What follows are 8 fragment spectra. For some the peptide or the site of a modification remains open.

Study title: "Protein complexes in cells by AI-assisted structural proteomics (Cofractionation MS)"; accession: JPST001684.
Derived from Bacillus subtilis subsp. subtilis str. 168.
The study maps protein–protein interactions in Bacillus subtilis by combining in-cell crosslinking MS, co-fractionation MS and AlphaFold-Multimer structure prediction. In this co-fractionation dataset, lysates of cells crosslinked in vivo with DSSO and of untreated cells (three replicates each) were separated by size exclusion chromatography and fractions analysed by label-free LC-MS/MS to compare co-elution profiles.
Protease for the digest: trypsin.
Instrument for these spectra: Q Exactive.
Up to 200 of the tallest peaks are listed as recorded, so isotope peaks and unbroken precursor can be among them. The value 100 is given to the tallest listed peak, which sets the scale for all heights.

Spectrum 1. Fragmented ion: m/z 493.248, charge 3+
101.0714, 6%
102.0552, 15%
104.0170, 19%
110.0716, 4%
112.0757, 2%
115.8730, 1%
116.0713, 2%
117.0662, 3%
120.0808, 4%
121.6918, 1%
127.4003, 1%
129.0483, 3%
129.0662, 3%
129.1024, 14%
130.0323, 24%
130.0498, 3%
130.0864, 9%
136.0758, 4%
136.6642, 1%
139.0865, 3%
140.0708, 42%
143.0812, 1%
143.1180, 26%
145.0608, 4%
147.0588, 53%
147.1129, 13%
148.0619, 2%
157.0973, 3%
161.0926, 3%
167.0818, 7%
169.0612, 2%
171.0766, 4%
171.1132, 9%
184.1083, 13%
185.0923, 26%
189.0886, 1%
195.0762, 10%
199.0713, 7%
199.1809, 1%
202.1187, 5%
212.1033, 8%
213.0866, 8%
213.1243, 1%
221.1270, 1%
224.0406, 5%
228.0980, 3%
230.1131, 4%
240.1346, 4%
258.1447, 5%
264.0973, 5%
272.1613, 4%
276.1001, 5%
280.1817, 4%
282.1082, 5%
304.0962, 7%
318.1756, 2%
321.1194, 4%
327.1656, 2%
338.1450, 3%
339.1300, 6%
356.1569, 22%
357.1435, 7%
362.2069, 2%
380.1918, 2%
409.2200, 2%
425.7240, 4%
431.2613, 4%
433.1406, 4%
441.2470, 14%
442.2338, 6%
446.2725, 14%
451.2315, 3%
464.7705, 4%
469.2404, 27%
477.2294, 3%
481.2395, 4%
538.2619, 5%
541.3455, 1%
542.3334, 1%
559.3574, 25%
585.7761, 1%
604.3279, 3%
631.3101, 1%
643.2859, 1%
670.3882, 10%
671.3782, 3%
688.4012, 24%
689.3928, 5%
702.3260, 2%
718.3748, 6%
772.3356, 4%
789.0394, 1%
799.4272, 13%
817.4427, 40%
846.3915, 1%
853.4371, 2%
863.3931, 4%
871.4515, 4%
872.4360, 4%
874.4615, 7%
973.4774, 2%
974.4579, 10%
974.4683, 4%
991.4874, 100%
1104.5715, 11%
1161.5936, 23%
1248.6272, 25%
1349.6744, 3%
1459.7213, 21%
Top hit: QTSGIC[+71.0371]EELRE[+14.0157]K 25%; else QTSGIC[+71.0371]EELR[+14.0157]EK 15%
These differ only in where the modification sits.
Ions assigned (top candidate):
101.0714  a1
102.0552  Imm-E
117.0662  int(SG-28)
129.1024  y1-18
130.0864  y1-17
143.1180  int(GI-28)
145.0608  int(SG)
147.1129  y1
161.0926  int(TS-28)
171.0766  int(TS-18)
171.1132  int(GI)
189.0886  int(TS)
202.1187  a2
212.1033  b2-18
213.0866  b2-17
230.1131  b2
240.1346  int(SGI-18)
258.1447  int(SGI)
272.1613  y2-18
276.1001  int(C[+71.0371]E-28)
280.1817  y4(2+)
304.0962  int(C[+71.0371]E)
356.1569  b4-18
357.1435  b4-17
409.2200  y6(2+)
433.1406  int(C[+71.0371]EE)
446.2725  y3
469.2404  b5-18
541.3455  y4-18
542.3334  y4-17
559.3574  y4
643.2859  b6-18
670.3882  y5-18
671.3782  y5-17
688.4012  y5
772.3356  b7-18
799.4272  y6-18
817.4427  y6
973.4774  y7-18
974.4579  y7-17
991.4874  y7
1104.5715  y8
1161.5936  y9
1248.6272  y10
1349.6744  y11

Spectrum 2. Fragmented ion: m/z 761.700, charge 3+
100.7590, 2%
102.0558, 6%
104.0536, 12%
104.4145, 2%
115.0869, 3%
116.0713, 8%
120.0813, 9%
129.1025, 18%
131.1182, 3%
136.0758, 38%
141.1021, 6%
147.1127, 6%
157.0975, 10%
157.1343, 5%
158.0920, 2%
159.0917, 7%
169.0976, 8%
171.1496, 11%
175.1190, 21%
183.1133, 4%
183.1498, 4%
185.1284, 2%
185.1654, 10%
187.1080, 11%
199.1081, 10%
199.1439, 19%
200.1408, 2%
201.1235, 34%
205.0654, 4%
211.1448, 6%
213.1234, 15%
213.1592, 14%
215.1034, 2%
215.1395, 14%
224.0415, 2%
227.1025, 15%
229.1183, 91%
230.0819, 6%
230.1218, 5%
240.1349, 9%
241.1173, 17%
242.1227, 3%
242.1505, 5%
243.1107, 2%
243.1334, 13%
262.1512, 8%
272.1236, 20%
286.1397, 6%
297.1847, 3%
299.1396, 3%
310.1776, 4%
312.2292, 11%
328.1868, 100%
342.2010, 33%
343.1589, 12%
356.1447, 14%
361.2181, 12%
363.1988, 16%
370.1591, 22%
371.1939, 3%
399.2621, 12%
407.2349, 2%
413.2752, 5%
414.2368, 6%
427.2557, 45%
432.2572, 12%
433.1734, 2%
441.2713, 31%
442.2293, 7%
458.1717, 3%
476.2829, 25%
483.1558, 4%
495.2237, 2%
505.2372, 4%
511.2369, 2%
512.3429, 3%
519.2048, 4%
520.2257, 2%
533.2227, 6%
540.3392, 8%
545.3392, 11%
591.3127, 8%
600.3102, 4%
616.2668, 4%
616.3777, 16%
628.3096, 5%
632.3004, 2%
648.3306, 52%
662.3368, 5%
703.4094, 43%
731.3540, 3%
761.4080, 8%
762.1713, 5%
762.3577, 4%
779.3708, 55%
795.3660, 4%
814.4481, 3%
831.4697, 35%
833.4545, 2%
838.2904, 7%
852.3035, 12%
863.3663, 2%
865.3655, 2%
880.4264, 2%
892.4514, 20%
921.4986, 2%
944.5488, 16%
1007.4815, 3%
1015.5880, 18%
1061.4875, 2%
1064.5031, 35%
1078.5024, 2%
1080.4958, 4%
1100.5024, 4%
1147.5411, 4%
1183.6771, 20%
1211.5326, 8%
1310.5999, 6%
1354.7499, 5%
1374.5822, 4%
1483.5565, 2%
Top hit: VEVVIPE(me)EYM(ox)GDIMGDITSR 45%; else VEVVIPEE(me)YM(ox)GDIMGDITSR 45%
These differ only in where the modification sits.
Organism: Bacillus subtilis
Ions assigned (top candidate):
102.0558  Imm-E
104.0536  Imm-M
136.0758  Imm-Y
158.0920  y1-17
171.1496  int(VV-28)
175.1190  y1
183.1498  int(IP-28)
185.1654  int(VI-28)
199.1439  int(VV)
201.1235  a2
205.0654  int(M(ox)G)
211.1448  int(IP)
213.1234  int(PE(me)-28)
213.1592  int(VI)
215.1395  int(IT)
229.1183  b2
230.1218  b2+i
241.1173  int(PE(me))
242.1227  int(PE(me))+i
262.1512  y2
286.1397  int(GDI)
310.1776  b3-18
312.2292  int(VVI)
328.1868  b3
363.1988  y3
370.1591  int(PE(me)E)
399.2621  a4
427.2557  b4
433.1734  int(M(ox)GDI)
441.2713  int(EVVI)
476.2829  y4
483.1558  int(YM(ox)GD)
512.3429  a5
533.2227  int(PE(me)EY)
540.3392  b5
591.3127  y5
648.3306  y6
779.3708  y7
892.4514  y8
1007.4815  y9
1064.5031  y10
1147.5411  y11-64
1211.5326  y11
1310.5999  y12-64

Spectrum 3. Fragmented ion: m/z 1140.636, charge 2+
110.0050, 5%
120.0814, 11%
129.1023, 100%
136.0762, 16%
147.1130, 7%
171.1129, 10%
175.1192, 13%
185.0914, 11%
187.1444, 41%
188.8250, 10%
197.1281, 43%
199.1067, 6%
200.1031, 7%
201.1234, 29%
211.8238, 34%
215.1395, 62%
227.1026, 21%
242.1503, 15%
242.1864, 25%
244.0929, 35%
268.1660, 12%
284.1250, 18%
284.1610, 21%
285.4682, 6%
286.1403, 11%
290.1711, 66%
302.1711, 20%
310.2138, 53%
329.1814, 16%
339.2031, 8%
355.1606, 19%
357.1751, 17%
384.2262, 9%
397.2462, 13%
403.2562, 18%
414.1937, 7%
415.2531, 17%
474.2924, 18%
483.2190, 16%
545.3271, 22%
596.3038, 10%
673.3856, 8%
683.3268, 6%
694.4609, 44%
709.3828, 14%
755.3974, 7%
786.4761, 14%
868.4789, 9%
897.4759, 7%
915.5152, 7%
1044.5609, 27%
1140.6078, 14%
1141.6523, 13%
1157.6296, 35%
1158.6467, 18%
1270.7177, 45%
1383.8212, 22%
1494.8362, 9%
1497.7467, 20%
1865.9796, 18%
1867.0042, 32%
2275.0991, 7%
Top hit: ITLSPEGAQLLLEEIQAALKE(me) 85%
Backbone bonds with an ion: 13 of 20 | Organism: Bacillus subtilis
Ions assigned:
185.0914  int(SP)
187.1444  a2
197.1281  b2-18
199.1067  int(PE-28)
200.1031  int(AQ)
201.1234  int(LS)
215.1395  b2
227.1026  int(PE)
242.1503  int(QL)
242.1864  int(LK)
284.1250  int(PEG)
284.1610  int(TLS-18)
290.1711  y2
302.1711  int(TLS)
310.2138  b3-18
355.1606  int(PEGA)
384.2262  int(IQAA)
397.2462  b4-18
403.2562  y3
415.2531  b4
474.2924  y4
483.2190  int(PEGAQ)
545.3271  y5
596.3038  int(PEGAQL)
673.3856  y6
786.4761  y7
897.4759  b9
915.5152  y8
1044.5609  y9
1157.6296  y10
1270.7177  y11
1383.8212  y12
1494.8362  y13-17

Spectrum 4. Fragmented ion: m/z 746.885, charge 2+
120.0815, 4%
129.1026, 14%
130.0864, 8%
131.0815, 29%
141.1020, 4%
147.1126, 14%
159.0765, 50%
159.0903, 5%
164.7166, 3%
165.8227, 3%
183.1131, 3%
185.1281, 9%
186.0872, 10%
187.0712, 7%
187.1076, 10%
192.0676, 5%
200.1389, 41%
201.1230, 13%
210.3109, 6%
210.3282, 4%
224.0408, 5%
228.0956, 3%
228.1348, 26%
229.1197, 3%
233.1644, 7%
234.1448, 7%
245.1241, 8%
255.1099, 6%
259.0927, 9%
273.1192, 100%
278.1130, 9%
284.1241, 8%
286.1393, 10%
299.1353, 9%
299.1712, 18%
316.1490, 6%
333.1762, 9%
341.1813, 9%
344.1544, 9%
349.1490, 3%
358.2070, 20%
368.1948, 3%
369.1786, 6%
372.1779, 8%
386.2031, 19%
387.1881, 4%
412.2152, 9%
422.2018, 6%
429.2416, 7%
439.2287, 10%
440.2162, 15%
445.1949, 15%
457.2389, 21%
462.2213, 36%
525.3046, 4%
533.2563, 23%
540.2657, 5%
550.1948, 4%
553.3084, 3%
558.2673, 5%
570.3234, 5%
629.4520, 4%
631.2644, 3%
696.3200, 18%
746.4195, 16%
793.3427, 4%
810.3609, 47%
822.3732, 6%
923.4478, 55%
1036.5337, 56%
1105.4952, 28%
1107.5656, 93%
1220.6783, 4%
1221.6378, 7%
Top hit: none found

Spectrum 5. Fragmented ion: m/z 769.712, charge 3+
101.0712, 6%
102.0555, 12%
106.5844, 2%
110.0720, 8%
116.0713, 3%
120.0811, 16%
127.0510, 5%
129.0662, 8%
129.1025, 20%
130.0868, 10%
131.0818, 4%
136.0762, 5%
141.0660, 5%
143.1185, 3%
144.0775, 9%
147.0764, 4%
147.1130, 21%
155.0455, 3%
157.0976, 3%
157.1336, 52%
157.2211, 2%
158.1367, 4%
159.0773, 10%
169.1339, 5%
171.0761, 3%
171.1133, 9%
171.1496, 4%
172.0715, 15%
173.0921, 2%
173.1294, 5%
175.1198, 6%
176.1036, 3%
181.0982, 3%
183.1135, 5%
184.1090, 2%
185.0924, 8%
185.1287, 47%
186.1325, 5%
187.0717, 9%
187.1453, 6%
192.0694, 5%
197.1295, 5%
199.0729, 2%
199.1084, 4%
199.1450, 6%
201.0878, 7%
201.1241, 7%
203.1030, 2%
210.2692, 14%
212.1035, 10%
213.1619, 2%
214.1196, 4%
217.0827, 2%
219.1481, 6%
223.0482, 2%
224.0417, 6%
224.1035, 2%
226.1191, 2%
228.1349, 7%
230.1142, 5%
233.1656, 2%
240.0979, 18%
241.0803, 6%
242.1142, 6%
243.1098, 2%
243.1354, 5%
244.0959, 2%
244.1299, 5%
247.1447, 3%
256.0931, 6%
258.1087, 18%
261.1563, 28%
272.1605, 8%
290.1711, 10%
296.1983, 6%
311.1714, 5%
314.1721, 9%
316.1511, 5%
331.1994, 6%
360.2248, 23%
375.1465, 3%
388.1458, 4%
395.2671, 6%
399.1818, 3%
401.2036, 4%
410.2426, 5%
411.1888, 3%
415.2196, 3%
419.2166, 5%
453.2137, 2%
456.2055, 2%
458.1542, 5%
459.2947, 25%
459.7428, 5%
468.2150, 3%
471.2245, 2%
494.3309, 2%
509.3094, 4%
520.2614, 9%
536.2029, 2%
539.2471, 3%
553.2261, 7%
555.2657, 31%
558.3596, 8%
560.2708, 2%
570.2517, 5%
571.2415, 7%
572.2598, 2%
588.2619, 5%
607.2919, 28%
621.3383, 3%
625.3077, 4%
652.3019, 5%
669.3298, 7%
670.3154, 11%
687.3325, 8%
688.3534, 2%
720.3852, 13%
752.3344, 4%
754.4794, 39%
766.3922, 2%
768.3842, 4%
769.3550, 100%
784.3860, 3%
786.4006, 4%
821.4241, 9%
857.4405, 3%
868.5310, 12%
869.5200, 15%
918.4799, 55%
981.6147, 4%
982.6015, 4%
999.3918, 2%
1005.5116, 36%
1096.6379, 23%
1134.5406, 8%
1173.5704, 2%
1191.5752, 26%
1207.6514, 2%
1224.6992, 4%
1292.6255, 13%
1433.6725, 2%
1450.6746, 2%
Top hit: NGTDSLVVAGTTGESPTLSTEE(me)K 90%
Backbone bonds with an ion: 18 of 22 | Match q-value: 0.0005 | Organism: Bacillus subtilis
Ions assigned:
102.0555  Imm-E
129.1025  y1-18
130.0868  y1-17
144.0775  a2
147.1130  y1
155.0455  b2-17
172.0715  b2
212.1035  int(AGT-18)
228.1349  int(VAG)
230.1142  int(AGT)
256.0931  b3-17
272.1605  y2-18
290.1711  y2
316.1511  int(DSL)
388.1458  b4
401.2036  y3-18
415.2196  int(DSLV)
419.2166  y3
458.1542  b5-17
459.7428  y8(2+)
520.2614  y4
560.2708  a6
570.2517  b6-18
571.2415  b6-17
588.2619  b6
607.2919  y5
687.3325  b7
720.3852  y6
786.4006  b8
821.4241  y7
857.4405  b9
918.4799  y8
1005.5116  y9
1173.5704  b13
1191.5752  y11
1292.6255  y12
1433.6725  y14-17

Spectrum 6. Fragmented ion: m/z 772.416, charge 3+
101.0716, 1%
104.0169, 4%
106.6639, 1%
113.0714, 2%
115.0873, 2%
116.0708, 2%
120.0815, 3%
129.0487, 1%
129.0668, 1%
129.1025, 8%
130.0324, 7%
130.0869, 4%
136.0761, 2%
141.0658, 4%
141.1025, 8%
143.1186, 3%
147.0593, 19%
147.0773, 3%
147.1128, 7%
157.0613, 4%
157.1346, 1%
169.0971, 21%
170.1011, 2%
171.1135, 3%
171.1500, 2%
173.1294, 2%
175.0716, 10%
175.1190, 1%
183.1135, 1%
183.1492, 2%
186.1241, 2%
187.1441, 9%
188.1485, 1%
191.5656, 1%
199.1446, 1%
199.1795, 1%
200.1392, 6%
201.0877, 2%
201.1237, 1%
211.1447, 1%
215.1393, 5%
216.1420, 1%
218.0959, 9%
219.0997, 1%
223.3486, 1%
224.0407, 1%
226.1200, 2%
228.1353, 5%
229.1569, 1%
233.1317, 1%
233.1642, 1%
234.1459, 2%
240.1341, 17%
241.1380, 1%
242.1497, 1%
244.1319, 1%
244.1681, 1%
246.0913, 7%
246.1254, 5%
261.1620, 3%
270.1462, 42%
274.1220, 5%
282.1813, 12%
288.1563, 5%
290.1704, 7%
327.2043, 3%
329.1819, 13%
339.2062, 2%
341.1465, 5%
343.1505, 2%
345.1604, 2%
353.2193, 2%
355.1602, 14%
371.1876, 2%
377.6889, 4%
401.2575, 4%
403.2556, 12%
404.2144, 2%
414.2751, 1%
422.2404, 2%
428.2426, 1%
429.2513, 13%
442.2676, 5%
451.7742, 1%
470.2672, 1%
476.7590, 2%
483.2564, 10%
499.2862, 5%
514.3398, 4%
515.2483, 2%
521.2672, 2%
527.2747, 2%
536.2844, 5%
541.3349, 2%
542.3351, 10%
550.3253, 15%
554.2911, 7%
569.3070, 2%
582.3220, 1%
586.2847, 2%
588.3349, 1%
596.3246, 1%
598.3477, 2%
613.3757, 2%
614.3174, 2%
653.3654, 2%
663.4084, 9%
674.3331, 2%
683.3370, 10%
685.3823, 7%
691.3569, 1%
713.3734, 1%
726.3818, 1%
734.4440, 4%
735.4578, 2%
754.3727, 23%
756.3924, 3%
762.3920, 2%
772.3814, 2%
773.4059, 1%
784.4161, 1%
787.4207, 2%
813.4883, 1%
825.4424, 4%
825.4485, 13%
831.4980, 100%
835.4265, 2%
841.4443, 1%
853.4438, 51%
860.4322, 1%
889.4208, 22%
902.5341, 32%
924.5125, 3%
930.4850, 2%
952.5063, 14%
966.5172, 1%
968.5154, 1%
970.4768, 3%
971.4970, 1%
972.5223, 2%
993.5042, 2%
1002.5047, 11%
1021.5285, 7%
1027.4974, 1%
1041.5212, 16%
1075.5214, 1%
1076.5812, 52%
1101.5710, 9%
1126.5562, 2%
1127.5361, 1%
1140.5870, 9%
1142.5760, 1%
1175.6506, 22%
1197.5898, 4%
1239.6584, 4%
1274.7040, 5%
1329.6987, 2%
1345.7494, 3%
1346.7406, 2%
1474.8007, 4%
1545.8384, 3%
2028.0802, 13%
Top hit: SSIPAADKAEAVVC[+71.0371]APALFLE[+14.0157]K 40%
Ions assigned:
120.0815  Imm-F
129.1025  y1-18
130.0869  y1-17
141.1025  int(PA-28)
143.1186  int(AV-28)
147.0773  a2
147.1128  y1
157.0613  b2-18
169.0971  int(PA)
170.1011  int(PA)+i
171.1135  int(AV)
171.1500  int(VV-28)
173.1294  int(SI-28)
175.0716  b2
183.1135  int(SI-18)
183.1492  int(IP-28)
199.1446  int(VV)
200.1392  int(KA)
201.0877  int(AE)
201.1237  int(SI)
211.1447  int(IP)
218.0959  int(C[+71.0371]A-28)
219.0997  int(C[+71.0371]A-28)+i
233.1642  int(LF-28)
240.1341  int(PAA)
241.1380  int(PAA)+i
246.0913  int(C[+71.0371]A)
246.1254  int(VC[+71.0371]-28)
261.1620  int(LF)
270.1462  b3-18
274.1220  int(VC[+71.0371])
282.1813  int(IPA)
288.1563  b3
290.1704  y2
329.1819  int(KAE)
345.1604  int(VC[+71.0371]A)
353.2193  int(IPAA)
355.1602  int(PAAD)
403.2556  y3
429.2513  int(PALF)
451.7742  y8(2+)
483.2564  int(PAADK)
521.2672  b11(2+)
542.3351  int(PALFL)
550.3253  y4
554.2911  int(PAADKA)
588.3349  y10(2+)
663.4084  y5
734.4440  y6
813.4883  y7-18
831.4980  y7
841.4443  b9
902.5341  y8
970.4768  b10
1041.5212  b11
1076.5812  y9
1140.5870  b12
1175.6506  y10
1239.6584  b13
1274.7040  y11
1345.7494  y12
1474.8007  y13
1545.8384  y14
2028.0802  y19

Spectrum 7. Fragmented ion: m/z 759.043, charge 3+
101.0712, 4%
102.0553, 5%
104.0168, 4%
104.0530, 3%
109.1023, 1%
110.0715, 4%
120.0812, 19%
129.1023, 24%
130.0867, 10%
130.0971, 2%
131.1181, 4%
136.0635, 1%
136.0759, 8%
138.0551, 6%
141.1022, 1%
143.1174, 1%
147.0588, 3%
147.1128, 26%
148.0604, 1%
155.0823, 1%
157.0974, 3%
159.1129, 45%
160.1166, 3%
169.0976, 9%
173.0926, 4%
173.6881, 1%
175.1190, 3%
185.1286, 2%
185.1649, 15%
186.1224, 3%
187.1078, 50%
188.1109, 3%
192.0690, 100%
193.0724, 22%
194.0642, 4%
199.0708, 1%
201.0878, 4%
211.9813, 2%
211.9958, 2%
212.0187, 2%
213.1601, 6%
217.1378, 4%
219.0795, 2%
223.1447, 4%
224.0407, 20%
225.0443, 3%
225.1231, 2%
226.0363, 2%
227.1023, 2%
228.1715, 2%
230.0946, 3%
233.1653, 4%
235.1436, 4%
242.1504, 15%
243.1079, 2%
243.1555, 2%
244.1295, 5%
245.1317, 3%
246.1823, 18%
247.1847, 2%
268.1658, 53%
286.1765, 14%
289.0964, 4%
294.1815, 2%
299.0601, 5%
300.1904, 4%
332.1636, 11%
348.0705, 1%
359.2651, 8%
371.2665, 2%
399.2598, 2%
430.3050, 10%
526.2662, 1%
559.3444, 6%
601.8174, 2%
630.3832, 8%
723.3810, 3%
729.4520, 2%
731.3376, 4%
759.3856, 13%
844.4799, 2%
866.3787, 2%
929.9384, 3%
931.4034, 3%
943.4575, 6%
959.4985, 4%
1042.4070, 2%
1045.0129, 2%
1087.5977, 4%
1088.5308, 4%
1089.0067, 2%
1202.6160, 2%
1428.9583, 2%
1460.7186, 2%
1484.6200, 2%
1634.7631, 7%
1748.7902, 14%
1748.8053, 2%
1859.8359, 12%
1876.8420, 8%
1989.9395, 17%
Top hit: VSVLQNC[+71.0371]EEDKN[+0.9840]DVAEALVK 90%
Organism: Bacillus subtilis
Ions assigned:
101.0712  Imm-Q
102.0553  Imm-E
129.1023  y1-18
130.0867  y1-17
147.1128  y1
159.1129  a2
160.1166  a2+i
169.0976  b2-18
173.0926  int(AE-28)
185.1286  int(AL)
185.1649  int(VL-28)
187.1078  b2
188.1109  b2+i
201.0878  int(AE)
213.1601  int(VL)
228.1715  y2-18
242.1504  int(LQ)
243.1079  int(QN)
243.1555  int(LQ)+i
244.1295  int(DK)
246.1823  y2
247.1847  y2+i
268.1658  b3-18
286.1765  b3
289.0964  int(NC[+71.0371])
300.1904  int(SVL)
359.2651  y3
371.2665  a4
399.2598  b4
430.3050  y4
559.3444  y5
601.8174  y11(2+)
630.3832  y6
729.4520  y7
844.4799  y8
929.9384  y16-18(2+)
959.4985  y9
1045.0129  y18(2+)
1087.5977  y10
1088.5308  y19(2+)
1202.6160  y11
1460.7186  y13
1634.7631  y14
1748.8053  y15
1859.8359  y16-17
1876.8420  y16
1989.9395  y17

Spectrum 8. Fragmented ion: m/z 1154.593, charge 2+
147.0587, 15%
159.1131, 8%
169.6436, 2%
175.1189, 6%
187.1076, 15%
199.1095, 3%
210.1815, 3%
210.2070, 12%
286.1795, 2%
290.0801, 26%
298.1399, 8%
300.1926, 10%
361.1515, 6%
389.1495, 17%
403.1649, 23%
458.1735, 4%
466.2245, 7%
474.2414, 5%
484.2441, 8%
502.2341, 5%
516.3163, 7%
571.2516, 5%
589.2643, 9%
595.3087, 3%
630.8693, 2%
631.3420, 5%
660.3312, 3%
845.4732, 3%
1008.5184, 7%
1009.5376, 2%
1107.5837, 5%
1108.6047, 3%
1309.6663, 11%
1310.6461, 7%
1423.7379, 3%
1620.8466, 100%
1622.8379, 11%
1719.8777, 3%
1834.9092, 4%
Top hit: SVIC[+71.0371]DVPTLSDVYTIN[+0.9840]EVLR 90%
Organism: Bacillus subtilis
Ions assigned:
159.1131  a2
175.1189  y1
187.1076  b2
199.1095  int(PT)
290.0801  int(C[+71.0371]D)
300.1926  b3
389.1495  int(C[+71.0371]DV)
403.1649  int(IC[+71.0371]D)
474.2414  b4
502.2341  int(VIC[+71.0371]D)
516.3163  y4
571.2516  b5-18
589.2643  b5
631.3420  y5
845.4732  y7
1309.6663  y11
1620.8466  y14